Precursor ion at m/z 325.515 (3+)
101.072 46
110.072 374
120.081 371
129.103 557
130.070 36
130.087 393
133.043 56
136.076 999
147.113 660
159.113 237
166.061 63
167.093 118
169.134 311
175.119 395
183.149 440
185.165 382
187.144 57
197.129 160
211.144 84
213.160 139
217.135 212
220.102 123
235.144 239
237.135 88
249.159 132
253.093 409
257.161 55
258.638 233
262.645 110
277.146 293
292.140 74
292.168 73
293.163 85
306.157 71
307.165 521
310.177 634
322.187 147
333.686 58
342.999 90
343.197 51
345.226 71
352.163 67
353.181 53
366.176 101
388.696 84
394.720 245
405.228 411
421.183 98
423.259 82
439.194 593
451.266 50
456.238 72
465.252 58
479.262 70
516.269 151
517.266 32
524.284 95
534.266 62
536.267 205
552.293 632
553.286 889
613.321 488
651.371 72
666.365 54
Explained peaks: 110.07: Imm-H; 129.10: y1-H2O; 130.09: y1-NH3; 136.08: Imm-Y; 147.11: y1; 159.11: a2; 220.10: b4 2+; 292.17: y2-H2O; 306.16: b3-H2O; 310.18: y2; 352.16: VHD internal; 366.18: HDL internal; 394.72: y6 2+; 421.18: b4-H2O; 423.26: y3; 439.19: b4; 479.26: HDLI internal; 534.27: b5-H2O; 651.37: y5
Top candidate: SVHDLIYK - 99%
Formula: C45H71N11O13
Bond coverage: 6 of 7
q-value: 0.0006
Protein: Large ribosomal subunit protein uL30 (RPL7, Q5ZJ56)
Location: 147-154

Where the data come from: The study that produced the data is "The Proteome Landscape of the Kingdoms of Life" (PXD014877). Digestion of the proteins employed trypsin. Spectra from Q Exactive, fragmentation method HCD.